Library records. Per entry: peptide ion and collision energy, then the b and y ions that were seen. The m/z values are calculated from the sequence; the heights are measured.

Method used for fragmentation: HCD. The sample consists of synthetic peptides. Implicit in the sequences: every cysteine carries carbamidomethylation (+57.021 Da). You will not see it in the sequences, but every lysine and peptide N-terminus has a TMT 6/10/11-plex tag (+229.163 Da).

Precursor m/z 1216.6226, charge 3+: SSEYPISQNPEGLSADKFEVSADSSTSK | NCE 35
317.20 17 b(1)
376.28 31 y(1)
404.23 14 b(2)
463.31 18 y(2)
533.28 98 b(3)
564.36 12 y(3)
651.39 10 y(4)
696.34 100 b(4)
738.42 58 y(5)
793.39 24 b(5)
853.45 12 y(6)
872.48 50 y(12)++
906.48 35 b(6)
924.48 11 y(7)
929.99 3 y(13)++
965.51 10 y(14)++
993.51 20 b(7)
1009.03 12 y(15)++
1011.52 39 y(8)
1065.57 6 y(16)++
1094.08 18 y(17)++
1110.58 23 y(9)
1121.57 23 b(8)
1131.59 8 b(17)++
1207.13 32 y(19)++
1235.61 42 b(9)
1239.63 17 y(10)
1264.15 7 y(20)++
1269.64 8 b(19)++
1319.18 6 b(20)++
1328.18 5 y(21)++
1332.66 2 b(10)
1362.69 5 b(21)++
1371.70 12 y(22)++
1386.69 15 y(11)
1398.21 2 b(22)++
1455.72 5 b(23)++
1461.71 7 b(11)
1476.76 15 y(24)++
1518.73 5 b(12)
1631.81 6 b(13)
1743.95 5 y(12)
1858.98 3 y(13)
1904.91 6 b(16)

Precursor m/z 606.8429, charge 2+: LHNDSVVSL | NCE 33
132.10 4 y(1)
219.13 21 y(2)
318.20 4 y(3)
343.25 2 b(1)
355.20 28 b(4)++
398.71 100 b(5)++
448.25 38 b(6)++
480.31 5 b(2)
497.78 9 b(7)++
541.30 7 b(8)++
594.36 2 b(3)
709.38 7 b(4)
796.42 14 b(5)
895.48 25 b(6)
994.55 9 b(7)

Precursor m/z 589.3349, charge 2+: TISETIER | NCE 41
175.12 100 y(1)
304.16 8 y(2)
331.22 30 b(1)
417.25 5 y(3)
444.30 21 b(2)
518.29 20 y(4)
531.33 18 b(3)
647.34 4 y(5)
660.38 51 b(4)
734.37 19 y(6)
761.42 55 b(5)
847.45 15 y(7)
874.51 10 b(6)
1003.55 15 b(7)

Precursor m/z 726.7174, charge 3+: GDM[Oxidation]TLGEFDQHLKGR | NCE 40
175.12 38 y(1)
232.14 19 y(2)
287.19 14 b(1)
295.20 3 y(3)++
351.74 6 y(4)++
402.22 72 b(2)
420.27 21 y(5)++
484.30 100 y(6)++
541.82 11 y(7)++
549.25 3 b(3)
589.40 14 y(3)
615.35 21 y(8)++
650.30 7 b(4)
702.48 22 y(4)
708.38 14 y(10)++
763.39 7 b(5)
764.93 58 y(11)++
815.45 15 y(12)++
820.41 4 b(6)
839.54 15 y(5)
949.45 6 b(7)
967.60 20 y(6)
1082.63 11 y(7)
1211.55 6 b(9)
1229.70 13 y(8)
1358.74 4 y(9)
1415.76 20 y(10)
1528.84 4 y(11)

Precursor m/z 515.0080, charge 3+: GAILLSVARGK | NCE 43
287.19 19 b(1)
330.72 3 y(4)++
358.23 42 b(2)
376.28 23 y(1)
380.26 5 y(5)++
423.77 7 y(6)++
433.30 69 y(2)
471.31 90 b(3)
480.31 5 y(7)++
536.86 12 y(8)++
555.86 11 b(9)++
584.40 100 b(4)
593.40 33 y(9)++
628.92 6 y(10)++
660.44 5 y(4)
697.48 32 b(5)
759.50 3 y(5)
784.51 29 b(6)
846.54 17 y(6)
883.58 3 b(7)
954.62 5 b(8)
959.62 12 y(7)
1072.70 6 y(8)
1185.79 3 y(9)

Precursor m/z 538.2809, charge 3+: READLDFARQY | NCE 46
182.08 8 y(1)
193.64 12 b(1)++
258.16 12 b(2)++
293.68 6 b(3)++
310.14 2 y(2)
351.19 71 b(4)++
386.27 3 b(1)
407.73 6 b(5)++
465.25 100 b(6)++
466.24 6 y(3)
515.31 2 b(2)
537.28 13 y(4)
538.78 11 b(7)++
574.30 5 b(8)++
586.35 4 b(3)
684.35 68 y(5)
701.38 12 b(4)
799.37 11 y(6)
814.46 2 b(5)
912.46 14 y(7)
929.49 16 b(6)
1027.48 1 y(8)
1076.56 2 b(7)
1098.52 1 y(9)

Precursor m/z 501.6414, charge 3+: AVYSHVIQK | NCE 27
252.67 2 y(2)++
301.21 1 b(1)
309.21 3 y(3)++
358.75 2 y(4)++
376.28 18 y(1)
394.22 100 b(5)++
400.28 2 b(2)
427.28 3 y(5)++
443.75 53 b(6)++
500.29 12 b(7)++
504.33 40 y(2)
563.34 3 b(3)
564.32 4 b(8)++
617.42 43 y(3)
650.37 14 b(4)
716.49 8 y(4)
787.43 5 b(5)

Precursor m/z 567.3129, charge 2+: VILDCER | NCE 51
175.12 100 y(1)
304.16 10 y(2)
329.24 83 b(1)
442.32 53 b(2)
464.19 42 y(3)
555.41 13 b(3)
579.22 4 y(4)
670.43 21 b(4)
692.30 3 y(5)
805.39 4 y(6)

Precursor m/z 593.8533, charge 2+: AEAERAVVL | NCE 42
132.10 10 y(1)
231.17 30 y(2)
301.21 36 b(1)
393.72 100 b(5)++
429.24 40 b(6)++
430.25 59 b(2)
478.77 46 b(7)++
501.29 67 b(3)
528.31 20 b(8)++
557.38 33 y(5)
630.33 55 b(4)
757.46 29 y(7)
786.43 2 b(5)
857.47 2 b(6)
886.50 14 y(8)
956.54 4 b(7)

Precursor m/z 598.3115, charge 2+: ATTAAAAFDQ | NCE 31
147.08 75 y(1)
262.10 63 y(2)
301.21 5 b(1)
402.26 4 b(2)
409.17 12 y(3)
503.30 8 b(3)
574.34 28 b(4)
645.38 59 b(5)
716.41 84 b(6)
787.45 100 b(7)
934.52 21 b(8)
1049.55 23 b(9)